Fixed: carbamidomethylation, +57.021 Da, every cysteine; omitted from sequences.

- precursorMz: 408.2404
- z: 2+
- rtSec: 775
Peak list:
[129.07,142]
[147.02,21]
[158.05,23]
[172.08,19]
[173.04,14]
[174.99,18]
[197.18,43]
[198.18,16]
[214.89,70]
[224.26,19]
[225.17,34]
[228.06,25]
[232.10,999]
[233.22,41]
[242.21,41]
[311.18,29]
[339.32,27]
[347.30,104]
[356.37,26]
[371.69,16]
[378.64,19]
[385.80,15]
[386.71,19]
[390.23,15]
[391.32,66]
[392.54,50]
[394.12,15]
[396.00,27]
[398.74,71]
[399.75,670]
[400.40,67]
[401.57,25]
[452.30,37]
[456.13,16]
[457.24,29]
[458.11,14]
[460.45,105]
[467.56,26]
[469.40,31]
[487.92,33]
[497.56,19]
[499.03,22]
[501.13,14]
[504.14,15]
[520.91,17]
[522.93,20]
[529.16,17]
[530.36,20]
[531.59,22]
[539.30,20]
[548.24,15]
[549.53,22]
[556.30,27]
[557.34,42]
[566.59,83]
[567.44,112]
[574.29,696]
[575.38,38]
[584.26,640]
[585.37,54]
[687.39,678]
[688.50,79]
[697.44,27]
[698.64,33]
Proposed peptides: {"KLNIDGR": "99%"}
Modifications: none; Theoretical neutral mass: 814.4661 Da; Cleavages seen: 5 of 6; Source protein: Molybdopterin-dependent oxidoreductase (FXB42_01835, A0A5D0WW32); Residues: 5-11; Protein's organism: Acetobacterium wieringae; Neutral mass: 814.466 Da; Specificity: one end was not made by the enzyme
Assigned peaks: y(2) (232.10), y(5) (574.29), y(6) (687.39), b(5) (584.26), b(5)-NH3 (567.44), y(4) (460.45), y(3) (347.30), y(6) isotope (688.50), b(5) isotope (585.37), y(5)-NH3 (557.34), b(2) (242.21), y(5) isotope (575.38), b(4)-NH3 (452.30), b(2)-NH3 (225.17), b(4) (469.40), b(3)-NH3 (339.32), b(3) (356.37), y(1)-NH3 (158.05)

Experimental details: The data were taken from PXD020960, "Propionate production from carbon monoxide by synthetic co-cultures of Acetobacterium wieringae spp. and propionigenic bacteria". The study's record names Acetobacterium wieringae and Anaerotignum neopropionicum DSM 3847. Sample conditions: strain: Acetobacterium wieringae strain JM + Anaerotignum neopropionicum DSM 3847; material: cell pellet; treatment: carbon monoxide with 20 mM acetate; medium: basal medium with 1 mM formate, 0.1 g/L yeast extract, 20 mM acetate, CO/N2/CO2 (50:30:20) headspace; time: day 4; extract: SDS lysate, in-gel trypsin digest; fraction: gel slice 1. Enzyme: trypsin. Fragmentation was carried out by CID, with LTQ Orbitrap as the instrument. Fragments were measured at unit resolution, so match them within 0.5 m/z.